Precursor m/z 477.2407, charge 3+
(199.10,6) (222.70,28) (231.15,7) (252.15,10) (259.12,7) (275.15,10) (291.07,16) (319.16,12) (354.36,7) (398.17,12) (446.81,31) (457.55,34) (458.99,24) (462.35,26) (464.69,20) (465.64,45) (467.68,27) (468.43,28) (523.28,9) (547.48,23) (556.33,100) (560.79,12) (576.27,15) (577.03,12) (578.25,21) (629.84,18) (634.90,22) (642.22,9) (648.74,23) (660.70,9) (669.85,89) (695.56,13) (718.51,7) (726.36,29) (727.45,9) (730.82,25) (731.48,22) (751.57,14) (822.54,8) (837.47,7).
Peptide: [+57.0215]-NFNIEDHIDKK [80%]; something else [20%]
Measured neutral mass: 1428.700 Da
Annotation: {"y2": 275.15, "y4++": 252.15, "y9++": 556.33, "y10++": 629.84, "b2": 319.16, "b7++": 464.69, "b9++": 578.25, "b10++": 642.22, "a2": 291.07}

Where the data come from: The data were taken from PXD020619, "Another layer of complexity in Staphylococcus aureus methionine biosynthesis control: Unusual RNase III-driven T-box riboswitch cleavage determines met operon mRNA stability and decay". This sample is of Staphylococcus aureus subsp. aureus str. Newman origin. Glass-bead lysis, TCEP reduction, iodoacetamide alkylation, tryptic in-solution digest, C18 ZipTip desalting; nanoLC (20 cm C18, 180 min acetonitrile gradient) on Orbitrap Elite/Velos Pro, full scan at 60,000 resolution, top-20 CID MS/MS in ion trap. Sample conditions: strain: Newman; material: cells; medium: chemically defined medium without methionine; treatment: methionine addition after methionine deprivation; dose: 10 mM methionine. The enzyme used for digestion was trypsin. Expect fragment mass errors of up to 0.5 m/z.